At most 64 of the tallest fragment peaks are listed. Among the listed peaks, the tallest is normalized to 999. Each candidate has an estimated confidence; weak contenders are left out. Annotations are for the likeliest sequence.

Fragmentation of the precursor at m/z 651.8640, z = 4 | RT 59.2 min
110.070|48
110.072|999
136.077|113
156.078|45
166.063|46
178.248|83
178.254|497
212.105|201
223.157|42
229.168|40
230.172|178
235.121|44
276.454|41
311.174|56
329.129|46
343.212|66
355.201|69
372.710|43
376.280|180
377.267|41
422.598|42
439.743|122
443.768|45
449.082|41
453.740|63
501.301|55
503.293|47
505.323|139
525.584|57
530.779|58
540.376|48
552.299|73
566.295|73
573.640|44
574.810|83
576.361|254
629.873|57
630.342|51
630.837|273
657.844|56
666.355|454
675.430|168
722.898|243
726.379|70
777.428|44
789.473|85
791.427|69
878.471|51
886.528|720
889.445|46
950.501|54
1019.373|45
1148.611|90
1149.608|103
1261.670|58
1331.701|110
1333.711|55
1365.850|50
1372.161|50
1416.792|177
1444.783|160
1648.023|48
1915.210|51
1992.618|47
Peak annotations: no ion series assigned
Ranking: no confident match
Observed mass: 2603.427 Da

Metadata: The analysed material came from Desulfitobacterium hafniense DCB-2. Sample conditions: strain: DCB-2; material: cells; extract: OFF-Gel peptide fraction; fraction: 10. Protein digestion was performed with trypsin. Fragmentation by HCD; spectra measured on Orbitrap Fusion Lumos.